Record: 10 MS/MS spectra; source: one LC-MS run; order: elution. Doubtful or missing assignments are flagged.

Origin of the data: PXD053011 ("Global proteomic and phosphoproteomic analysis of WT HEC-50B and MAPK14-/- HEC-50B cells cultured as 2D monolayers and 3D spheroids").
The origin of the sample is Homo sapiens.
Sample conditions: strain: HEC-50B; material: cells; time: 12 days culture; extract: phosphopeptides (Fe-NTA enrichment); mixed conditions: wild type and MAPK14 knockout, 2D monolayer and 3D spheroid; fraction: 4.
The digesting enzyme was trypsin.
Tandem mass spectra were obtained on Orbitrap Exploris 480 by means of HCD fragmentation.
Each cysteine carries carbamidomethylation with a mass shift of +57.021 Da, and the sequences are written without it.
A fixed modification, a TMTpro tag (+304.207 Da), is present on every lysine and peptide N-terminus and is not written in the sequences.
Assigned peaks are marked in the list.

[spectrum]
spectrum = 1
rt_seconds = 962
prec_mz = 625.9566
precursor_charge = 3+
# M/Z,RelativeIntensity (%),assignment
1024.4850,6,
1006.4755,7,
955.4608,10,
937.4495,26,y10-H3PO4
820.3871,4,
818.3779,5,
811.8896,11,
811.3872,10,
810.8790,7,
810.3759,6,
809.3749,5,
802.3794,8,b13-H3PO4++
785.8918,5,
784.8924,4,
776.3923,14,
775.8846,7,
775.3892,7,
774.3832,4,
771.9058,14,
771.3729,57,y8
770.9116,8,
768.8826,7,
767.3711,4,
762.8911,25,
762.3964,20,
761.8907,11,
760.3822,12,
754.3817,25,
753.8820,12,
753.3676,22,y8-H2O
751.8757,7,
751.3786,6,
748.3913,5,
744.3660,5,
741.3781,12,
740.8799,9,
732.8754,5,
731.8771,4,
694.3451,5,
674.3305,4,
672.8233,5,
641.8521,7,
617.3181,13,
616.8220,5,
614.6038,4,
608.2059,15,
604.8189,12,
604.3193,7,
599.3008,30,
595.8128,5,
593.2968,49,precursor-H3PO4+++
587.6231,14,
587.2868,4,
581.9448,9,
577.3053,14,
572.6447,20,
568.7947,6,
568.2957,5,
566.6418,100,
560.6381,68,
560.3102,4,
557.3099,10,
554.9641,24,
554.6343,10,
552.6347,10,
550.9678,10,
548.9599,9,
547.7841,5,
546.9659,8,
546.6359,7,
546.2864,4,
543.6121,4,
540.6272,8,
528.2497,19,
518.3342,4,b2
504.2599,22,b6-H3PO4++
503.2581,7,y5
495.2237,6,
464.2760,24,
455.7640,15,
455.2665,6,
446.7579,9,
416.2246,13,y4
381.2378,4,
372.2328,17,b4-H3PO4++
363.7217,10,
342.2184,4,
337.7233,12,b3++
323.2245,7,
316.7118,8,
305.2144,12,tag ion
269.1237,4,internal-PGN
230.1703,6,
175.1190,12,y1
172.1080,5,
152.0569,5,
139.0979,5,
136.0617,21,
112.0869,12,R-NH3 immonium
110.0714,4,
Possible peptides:
#1 GRRS[Phospho]PS[Phospho]PGNSPSGR - high, 99%

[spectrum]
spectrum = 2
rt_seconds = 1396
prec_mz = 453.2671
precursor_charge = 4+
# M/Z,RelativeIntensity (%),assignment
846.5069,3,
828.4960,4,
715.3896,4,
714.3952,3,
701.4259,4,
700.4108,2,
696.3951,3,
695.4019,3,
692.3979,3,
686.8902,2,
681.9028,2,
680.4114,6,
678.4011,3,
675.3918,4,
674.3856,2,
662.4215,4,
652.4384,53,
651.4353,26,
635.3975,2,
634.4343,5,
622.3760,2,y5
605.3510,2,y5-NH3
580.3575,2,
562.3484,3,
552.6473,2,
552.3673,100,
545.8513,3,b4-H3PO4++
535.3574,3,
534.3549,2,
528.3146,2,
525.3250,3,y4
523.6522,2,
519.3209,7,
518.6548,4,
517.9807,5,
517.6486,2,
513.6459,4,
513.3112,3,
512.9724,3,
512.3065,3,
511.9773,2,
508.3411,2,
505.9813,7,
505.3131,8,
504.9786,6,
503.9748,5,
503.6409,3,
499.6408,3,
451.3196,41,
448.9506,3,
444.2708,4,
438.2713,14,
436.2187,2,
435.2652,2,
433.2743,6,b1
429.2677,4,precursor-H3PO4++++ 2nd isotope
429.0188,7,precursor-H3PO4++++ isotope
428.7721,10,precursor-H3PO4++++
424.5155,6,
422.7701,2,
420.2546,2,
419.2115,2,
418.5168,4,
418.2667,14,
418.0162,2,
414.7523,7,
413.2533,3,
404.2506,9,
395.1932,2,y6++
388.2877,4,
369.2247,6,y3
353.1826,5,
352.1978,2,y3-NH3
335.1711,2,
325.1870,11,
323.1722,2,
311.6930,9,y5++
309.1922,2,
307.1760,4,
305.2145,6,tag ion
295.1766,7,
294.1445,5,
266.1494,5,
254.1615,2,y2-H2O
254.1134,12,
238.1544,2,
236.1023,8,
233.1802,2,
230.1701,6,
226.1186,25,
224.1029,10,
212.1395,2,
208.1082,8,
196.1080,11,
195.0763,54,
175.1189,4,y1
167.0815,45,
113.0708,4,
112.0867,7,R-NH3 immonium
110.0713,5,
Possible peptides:
#1 QKRS[Phospho]PRPPR - fairly high, 90%

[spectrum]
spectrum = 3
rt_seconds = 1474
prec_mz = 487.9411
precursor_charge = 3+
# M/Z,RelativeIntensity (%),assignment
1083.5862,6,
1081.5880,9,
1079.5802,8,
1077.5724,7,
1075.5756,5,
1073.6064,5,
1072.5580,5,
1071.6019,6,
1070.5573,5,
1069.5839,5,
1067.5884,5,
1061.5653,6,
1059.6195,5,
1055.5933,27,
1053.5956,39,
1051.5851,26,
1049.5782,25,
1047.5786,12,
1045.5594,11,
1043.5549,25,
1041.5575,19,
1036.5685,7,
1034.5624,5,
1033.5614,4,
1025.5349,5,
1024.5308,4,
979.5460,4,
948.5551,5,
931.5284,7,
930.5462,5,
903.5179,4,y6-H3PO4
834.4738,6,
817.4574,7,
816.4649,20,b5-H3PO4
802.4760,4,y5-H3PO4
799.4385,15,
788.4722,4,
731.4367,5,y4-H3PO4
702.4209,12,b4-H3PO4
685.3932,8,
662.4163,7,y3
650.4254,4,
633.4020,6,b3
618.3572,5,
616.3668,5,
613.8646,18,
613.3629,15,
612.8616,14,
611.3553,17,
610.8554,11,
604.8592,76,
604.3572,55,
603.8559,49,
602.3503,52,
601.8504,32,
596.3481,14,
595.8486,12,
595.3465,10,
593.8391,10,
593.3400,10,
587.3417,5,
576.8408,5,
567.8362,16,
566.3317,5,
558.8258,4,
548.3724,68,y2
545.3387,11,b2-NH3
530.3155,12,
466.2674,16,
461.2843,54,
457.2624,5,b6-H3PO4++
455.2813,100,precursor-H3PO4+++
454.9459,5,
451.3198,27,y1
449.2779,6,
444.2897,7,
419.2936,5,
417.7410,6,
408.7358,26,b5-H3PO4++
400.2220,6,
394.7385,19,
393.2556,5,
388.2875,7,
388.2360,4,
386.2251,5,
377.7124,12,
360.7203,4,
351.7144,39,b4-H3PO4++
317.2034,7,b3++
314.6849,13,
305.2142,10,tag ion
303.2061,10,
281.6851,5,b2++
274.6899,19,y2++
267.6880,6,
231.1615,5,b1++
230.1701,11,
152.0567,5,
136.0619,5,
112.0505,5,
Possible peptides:
#1 RTAS[Phospho]NPK - high, 99%

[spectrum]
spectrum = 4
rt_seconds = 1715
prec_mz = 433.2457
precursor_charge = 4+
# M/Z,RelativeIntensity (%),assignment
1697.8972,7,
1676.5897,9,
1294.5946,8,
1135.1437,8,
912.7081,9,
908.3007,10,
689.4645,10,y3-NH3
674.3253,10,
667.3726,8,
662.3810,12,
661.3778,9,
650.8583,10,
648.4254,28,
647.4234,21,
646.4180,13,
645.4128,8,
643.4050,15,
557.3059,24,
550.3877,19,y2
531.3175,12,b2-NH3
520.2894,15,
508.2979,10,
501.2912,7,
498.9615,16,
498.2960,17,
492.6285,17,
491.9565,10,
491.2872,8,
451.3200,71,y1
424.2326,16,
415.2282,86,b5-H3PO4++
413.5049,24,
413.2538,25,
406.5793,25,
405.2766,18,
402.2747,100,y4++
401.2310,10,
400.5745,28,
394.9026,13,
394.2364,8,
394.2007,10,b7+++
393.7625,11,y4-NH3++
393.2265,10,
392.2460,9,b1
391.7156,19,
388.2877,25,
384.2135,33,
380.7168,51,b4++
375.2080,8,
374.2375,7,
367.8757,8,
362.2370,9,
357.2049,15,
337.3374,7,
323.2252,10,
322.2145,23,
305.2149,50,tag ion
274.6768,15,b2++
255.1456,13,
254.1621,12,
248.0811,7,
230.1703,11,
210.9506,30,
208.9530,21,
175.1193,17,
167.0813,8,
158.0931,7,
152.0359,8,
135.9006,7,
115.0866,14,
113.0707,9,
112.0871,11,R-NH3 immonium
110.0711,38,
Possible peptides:
#1 SRPDS[Phospho]PRVK - high, 99%

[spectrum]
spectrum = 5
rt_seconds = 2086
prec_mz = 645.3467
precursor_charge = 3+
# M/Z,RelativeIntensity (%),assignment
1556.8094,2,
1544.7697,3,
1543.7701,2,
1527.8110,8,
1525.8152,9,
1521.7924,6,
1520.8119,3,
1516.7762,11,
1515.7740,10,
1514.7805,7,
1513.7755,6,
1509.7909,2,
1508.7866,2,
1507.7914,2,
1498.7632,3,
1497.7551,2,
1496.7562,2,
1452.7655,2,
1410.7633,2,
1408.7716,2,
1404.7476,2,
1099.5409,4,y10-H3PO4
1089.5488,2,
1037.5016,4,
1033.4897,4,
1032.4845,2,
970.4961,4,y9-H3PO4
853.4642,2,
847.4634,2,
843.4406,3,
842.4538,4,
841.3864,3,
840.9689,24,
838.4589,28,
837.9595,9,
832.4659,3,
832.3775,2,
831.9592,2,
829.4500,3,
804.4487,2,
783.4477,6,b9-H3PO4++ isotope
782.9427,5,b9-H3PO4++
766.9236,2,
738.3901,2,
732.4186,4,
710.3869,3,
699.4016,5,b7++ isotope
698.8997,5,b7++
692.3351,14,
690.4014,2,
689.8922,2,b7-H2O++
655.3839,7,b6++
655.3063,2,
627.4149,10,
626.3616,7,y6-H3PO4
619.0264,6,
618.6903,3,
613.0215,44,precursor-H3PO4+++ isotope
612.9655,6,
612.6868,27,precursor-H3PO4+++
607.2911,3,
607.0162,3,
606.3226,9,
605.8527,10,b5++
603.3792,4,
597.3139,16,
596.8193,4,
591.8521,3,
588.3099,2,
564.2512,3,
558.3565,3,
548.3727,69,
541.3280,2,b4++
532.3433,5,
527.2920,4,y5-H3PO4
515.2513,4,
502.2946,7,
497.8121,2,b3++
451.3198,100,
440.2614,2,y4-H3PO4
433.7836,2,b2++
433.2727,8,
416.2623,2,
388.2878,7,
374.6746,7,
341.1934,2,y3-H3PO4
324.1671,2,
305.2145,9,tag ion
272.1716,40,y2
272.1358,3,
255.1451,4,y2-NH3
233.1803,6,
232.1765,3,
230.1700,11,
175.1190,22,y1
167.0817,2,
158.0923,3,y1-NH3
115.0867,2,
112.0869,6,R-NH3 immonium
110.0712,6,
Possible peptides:
#1 KEQSEVSVS[Phospho]PR - high, 98%

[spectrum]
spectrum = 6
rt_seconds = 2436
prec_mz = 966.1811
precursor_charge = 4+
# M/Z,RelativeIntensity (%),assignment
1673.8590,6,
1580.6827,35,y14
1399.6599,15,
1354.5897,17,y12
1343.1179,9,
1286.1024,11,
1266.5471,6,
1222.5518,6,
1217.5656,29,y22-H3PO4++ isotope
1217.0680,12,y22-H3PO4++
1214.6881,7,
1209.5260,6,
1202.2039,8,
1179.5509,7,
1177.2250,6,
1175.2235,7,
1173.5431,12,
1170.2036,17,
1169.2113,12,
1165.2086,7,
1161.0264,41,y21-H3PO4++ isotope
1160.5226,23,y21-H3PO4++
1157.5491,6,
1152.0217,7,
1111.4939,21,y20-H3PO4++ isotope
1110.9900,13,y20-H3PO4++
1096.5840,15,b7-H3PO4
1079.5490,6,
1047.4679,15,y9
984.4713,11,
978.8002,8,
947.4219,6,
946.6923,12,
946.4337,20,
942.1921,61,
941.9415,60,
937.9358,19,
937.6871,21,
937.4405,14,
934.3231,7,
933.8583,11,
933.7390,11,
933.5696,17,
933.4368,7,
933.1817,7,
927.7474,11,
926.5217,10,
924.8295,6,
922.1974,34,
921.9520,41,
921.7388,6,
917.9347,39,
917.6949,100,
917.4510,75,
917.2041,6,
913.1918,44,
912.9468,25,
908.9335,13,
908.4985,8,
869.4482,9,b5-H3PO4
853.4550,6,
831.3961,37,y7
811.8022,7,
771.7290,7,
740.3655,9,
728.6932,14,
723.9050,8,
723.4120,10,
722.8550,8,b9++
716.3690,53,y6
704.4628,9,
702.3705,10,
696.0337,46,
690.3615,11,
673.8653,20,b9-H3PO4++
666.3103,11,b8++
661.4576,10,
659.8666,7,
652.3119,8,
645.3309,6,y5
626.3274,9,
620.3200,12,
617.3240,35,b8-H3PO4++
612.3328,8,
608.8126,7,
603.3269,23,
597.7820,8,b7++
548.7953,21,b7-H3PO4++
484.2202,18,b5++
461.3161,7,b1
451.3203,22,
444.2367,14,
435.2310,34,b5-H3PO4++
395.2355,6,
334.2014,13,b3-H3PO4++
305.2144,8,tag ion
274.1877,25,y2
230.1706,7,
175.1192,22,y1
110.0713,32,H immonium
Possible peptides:
#1 RHS[Phospho]SDINHLVTQGRES[Phospho]PEGSYTDDANQEVR - fairly high, 85%
#2 RHSS[Phospho]DINHLVTQGRES[Phospho]PEGSYTDDANQEVR - very low, 10%
The doubt is over which residue is modified.

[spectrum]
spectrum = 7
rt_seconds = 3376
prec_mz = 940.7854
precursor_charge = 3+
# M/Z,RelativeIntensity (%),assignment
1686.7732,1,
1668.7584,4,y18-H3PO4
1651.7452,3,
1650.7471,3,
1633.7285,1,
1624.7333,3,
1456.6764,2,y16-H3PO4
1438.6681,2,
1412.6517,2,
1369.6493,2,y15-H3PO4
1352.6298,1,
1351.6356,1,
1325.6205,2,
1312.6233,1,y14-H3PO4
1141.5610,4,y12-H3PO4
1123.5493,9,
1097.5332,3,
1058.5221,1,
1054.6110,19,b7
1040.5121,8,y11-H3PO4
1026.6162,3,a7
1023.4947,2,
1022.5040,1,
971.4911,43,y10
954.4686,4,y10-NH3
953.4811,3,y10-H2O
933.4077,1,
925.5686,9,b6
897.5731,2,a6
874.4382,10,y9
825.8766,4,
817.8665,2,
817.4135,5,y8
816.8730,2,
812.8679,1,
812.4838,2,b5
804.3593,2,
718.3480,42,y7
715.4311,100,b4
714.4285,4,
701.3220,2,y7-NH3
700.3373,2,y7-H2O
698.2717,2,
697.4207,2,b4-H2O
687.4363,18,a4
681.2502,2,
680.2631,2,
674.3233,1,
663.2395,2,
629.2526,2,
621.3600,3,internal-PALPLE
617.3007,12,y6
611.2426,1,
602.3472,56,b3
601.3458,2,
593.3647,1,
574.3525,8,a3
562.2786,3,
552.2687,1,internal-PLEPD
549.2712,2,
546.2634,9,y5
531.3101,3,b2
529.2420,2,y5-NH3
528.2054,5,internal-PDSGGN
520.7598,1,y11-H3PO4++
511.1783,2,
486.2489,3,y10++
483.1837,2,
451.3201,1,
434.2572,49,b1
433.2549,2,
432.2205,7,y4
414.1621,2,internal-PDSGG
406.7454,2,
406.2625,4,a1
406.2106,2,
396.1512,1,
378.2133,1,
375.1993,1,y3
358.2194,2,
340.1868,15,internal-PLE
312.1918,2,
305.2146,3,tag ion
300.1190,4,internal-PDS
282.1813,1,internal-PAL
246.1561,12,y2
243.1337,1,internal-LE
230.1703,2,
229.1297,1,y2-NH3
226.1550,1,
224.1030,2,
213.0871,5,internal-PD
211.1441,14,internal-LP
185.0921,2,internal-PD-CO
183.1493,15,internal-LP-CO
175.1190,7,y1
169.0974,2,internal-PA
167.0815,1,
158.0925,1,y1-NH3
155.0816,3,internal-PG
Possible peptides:
#1 EPALPLEPDSGGNTS[Phospho]PGVTANGEAR - fairly high, 85%
#2 EPALPLEPDSGGNT[Phospho]SPGVTANGEAR - very low, 10%
The doubt is over which residue is modified.

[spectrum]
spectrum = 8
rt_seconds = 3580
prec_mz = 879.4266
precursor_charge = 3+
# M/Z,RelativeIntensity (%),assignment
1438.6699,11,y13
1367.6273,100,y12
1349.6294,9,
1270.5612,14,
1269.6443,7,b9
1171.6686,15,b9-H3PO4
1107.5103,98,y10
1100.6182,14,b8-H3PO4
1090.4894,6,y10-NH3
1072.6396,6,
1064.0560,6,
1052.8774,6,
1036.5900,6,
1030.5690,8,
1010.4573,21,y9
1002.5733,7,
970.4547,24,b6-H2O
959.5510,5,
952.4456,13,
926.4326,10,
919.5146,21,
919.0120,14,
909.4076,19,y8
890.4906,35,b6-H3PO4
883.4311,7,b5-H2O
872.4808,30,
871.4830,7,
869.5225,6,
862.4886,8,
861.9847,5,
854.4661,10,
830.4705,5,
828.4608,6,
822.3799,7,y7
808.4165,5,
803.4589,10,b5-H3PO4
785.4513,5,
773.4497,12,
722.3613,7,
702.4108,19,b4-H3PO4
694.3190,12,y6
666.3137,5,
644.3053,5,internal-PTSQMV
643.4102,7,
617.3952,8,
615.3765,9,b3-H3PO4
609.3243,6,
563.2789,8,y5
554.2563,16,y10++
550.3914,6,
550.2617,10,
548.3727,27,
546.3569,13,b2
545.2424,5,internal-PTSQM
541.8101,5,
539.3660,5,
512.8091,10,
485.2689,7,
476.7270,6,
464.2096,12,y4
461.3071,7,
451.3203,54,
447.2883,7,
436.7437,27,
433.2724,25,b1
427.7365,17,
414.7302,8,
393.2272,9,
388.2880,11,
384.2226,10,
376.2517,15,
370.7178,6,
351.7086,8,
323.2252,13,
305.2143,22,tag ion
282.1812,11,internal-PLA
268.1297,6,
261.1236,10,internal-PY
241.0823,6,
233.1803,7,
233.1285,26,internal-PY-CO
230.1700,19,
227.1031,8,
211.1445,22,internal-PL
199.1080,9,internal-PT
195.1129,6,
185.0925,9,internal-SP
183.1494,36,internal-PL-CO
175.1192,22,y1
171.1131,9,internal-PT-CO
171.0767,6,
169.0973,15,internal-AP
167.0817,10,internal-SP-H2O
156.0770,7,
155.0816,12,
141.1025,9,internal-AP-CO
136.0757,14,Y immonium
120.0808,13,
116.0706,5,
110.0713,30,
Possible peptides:
#1 QLS[Phospho]STSPLAPYPTSQMVSSDR - medium, 80%
#2 QLSS[Phospho]TSPLAPYPTSQMVSSDR - very low, 20%
The doubt is over which residue is modified.

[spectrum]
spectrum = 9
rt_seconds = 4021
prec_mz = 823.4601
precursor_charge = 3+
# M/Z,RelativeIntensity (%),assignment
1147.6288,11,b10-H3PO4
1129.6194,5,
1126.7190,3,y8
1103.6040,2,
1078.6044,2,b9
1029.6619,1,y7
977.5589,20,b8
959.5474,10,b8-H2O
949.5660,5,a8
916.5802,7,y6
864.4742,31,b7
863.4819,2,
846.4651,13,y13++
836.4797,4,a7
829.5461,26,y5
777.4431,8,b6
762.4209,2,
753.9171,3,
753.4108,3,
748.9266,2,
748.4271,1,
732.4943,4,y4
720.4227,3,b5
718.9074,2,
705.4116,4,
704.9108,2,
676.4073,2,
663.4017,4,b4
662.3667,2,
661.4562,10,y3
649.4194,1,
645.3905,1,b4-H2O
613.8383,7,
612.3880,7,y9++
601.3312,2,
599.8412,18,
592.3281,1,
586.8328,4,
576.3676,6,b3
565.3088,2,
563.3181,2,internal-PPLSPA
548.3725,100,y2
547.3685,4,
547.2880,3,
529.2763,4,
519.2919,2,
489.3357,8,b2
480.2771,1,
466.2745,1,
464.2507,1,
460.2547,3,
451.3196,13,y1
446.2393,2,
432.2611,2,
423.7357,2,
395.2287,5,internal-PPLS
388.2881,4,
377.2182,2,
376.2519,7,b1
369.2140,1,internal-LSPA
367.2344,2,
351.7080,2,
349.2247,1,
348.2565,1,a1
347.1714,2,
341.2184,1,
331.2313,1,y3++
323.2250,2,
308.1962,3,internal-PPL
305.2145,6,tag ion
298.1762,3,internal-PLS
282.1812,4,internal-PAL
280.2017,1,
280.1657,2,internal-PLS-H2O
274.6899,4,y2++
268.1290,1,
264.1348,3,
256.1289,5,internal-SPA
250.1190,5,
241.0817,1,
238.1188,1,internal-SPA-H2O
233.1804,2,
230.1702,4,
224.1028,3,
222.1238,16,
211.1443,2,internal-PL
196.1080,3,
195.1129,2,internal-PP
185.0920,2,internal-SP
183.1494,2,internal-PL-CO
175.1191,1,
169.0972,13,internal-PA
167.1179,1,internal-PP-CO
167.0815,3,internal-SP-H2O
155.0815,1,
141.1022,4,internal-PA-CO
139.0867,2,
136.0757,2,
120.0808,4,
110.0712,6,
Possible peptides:
#1 ALSSGGSITS[Phospho]PPLSPALPK - high, 98%

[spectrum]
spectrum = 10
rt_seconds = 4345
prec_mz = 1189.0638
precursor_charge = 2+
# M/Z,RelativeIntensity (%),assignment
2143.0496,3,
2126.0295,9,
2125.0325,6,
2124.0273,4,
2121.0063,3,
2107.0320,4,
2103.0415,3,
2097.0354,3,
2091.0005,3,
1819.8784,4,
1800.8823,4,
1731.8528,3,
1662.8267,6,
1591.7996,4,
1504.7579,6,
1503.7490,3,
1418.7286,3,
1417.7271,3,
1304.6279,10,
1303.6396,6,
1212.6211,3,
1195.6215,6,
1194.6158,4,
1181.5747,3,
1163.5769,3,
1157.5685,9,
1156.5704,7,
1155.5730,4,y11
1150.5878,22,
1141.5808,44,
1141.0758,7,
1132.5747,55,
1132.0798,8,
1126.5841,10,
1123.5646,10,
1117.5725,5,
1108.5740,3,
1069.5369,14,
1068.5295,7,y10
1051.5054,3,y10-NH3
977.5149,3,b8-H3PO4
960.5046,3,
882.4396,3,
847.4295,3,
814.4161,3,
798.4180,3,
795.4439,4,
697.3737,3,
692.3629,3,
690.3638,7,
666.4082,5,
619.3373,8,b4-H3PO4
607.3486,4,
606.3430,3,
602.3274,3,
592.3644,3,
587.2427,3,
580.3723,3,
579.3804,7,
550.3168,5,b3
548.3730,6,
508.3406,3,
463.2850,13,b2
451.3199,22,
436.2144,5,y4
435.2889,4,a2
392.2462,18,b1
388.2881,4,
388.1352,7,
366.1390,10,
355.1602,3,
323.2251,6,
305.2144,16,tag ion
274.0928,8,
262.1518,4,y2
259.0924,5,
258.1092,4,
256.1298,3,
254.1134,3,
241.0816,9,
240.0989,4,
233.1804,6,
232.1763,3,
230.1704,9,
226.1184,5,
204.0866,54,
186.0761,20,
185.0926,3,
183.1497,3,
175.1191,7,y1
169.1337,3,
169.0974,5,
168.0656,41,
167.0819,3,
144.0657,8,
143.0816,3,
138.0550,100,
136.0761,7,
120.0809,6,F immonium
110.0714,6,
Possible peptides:
#1 SASS[Phospho]ASSLFSPSSTLFSSSR - very low, 30%
#2 SASSAS[Phospho]SLFSPSSTLFSSSR - very low, 25%
#3 SASSASS[Phospho]LFSPSSTLFSSSR - very low, 20%
#4 SASSASSLFS[Phospho]PSSTLFSSSR - very low, 10%
The doubt is over which residue is modified.